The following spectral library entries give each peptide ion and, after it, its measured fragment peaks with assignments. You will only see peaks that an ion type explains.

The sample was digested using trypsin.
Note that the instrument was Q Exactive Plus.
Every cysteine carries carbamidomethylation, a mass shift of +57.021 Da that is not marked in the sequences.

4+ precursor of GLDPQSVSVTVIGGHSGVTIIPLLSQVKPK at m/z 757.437
211.143 [82] <int IP>, 226.118 [207] <int PQ>,
244.165 [118] <y2+>, 286.138 [152] <b3+>,
313.149 [69] <int PQS>, 324.226 [51] <int IIP>,
372.259 [58] <y3+>, 412.218 [42] <int PQSV>,
471.328 [41] <y4+>, 505.322 [566] <y9++>,
561.864 [61] <y10++>, 599.383 [44] <y5+>,
638.387 [59] <int PLLSQV>, 679.341 [35] <b7-H2O+>,
686.152 [209] <y27++++>, 686.408 [491] <y27++++ isotope>,
697.349 [67] <b7+>, 777.463 [40] <y23+++>,
799.501 [216] <y7+>, 839.500 [45] <y25+++>,
912.585 [77] <y8+>, 914.535 [122] <y27+++>,
916.040 [113] <y18++>, 972.578 [76] <y19++>,
1009.637 [1000] <y9+>, 1022.122 [42] <y20++>,
1072.640 [94] <y21++>, 1165.687 [89] <y23++>
Estimated confidence: 99%

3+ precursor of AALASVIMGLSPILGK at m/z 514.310
115.087 [265] <a2+>, 143.081 [253] <b2+>,
157.134 [93] <int AL-CO>, 173.127 [123] <int LS-CO>,
183.150 [84] <int PI-CO>, 185.129 [105] <int AL>,
201.123 [110] <int LS>, 204.133 [107] <y2+>,
211.144 [123] <int PI>, 254.148 [112] <int LAS-H2O>,
256.165 [282] <b3+>, 264.181 [75] <y5++>,
272.160 [141] <int LAS>, 298.174 [92] <int LSP>,
307.698 [113] <y6++>, 317.217 [365] <y3+>,
327.204 [122] <b4+>, 495.290 [419] <b6-H2O+>,
527.356 [839] <y5+>, 608.376 [87] <b7-H2O+>,
614.385 [552] <y6+>, 727.472 [85] <y7+>,
784.492 [1000] <y8+>, 915.526 [532] <y9+>,
1028.607 [100] <y10+>
Estimated confidence: 99%

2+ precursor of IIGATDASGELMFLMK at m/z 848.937
120.080 [37] <immonium F>, 147.112 [72] <y1+>,
199.180 [469] <a2+>, 227.175 [150] <b2+>,
278.154 [38] <y2+>, 284.196 [181] <b3+>,
391.236 [60] <y3+>, 538.303 [88] <y4+>,
669.341 [71] <y5+>, 726.846 [32] <y14-H2O++>,
782.425 [65] <y6+>, 839.929 [609] <precursor-H2O++>,
840.424 [1000] <precursor-NH3++>, 968.487 [134] <y8+>,
1055.529 [192] <y9+>, 1126.555 [136] <y10+>,
1241.595 [123] <y11+>, 1342.630 [168] <y12+>,
1470.700 [268] <y14+>
Estimated confidence: 99%

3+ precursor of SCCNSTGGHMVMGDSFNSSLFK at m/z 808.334
202.082 [464] <int NS>, 220.075 [277] <a2+>,
248.069 [1000] <b2+>, 262.118 [92] <int FN>,
275.082 [99] <int CN>, 294.180 [347] <y2+>,
383.147 [73] <int GGHM>, 408.100 [183] <b3+>,
481.164 [183] <b9++>, 494.297 [79] <y4+>,
581.330 [81] <y5+>, 695.373 [256] <y6+>,
800.368 [207] <y14++>, 842.447 [152] <y7+>,
857.392 [163] <y16++>, 907.916 [74] <y17++>,
929.472 [330] <y8+>, 951.431 [334] <y18++>,
999.930 [72] <y19-NH3++>, 1008.457 [357] <y19++>,
1044.500 [179] <y9+>, 1079.958 [352] <y20-NH3++>,
1088.462 [506] <y20++>, 1101.518 [740] <y10+>,
1232.556 [835] <y11+>, 1331.627 [487] <y12+>,
1462.682 [169] <y13+>
Estimated confidence: 99%